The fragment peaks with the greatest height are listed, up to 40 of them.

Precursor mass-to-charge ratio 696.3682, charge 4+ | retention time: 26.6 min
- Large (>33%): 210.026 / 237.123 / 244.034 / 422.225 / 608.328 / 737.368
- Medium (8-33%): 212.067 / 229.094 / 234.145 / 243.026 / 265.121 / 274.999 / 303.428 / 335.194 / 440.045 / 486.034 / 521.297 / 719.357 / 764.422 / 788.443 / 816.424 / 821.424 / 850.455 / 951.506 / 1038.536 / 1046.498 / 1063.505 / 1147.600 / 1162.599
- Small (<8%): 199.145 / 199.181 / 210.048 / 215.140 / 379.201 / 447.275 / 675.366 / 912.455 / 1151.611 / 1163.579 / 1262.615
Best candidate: NNPVHLITEEDLKQISTLESVSTSK
Probability: 99%
PTMs: none
Calculated mass: 2781.4396 Da
Mass error: +1.5 ppm
Intensity explained: 44%
Bonds covered: 14 of 24
From protein: E3 UFM1-protein ligase 1 (UFL1, O94874)
Species: Homo sapiens
Measured neutral mass: 2781.444 Da
Fragment matches: y7 737.37, y6 608.33, y4 422.23, y8 850.46, b2-NH3 212.07, y9 951.51, y10 1038.54, b2 229.09, y3 335.19, y7-H2O 719.36, b14++ 816.42, y2 234.15, y5 521.30, b7 788.44, b6 675.37, internal-IT 215.14, internal-PVHL 447.28, b11 1262.62, y11 1151.61

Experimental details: This one is from Homo sapiens. The sample: strain: HEK293; material: immunoprecipitated Myc-VASP gel band; genotype: overexpression of Myc-tagged human VASP; treatment: MG-132; dose: 10 µM; time: 1 h; extract: Myc immunoprecipitation. Proteolytic enzyme: trypsin. Fragmentation: HCD; instrument: Q Exactive HF.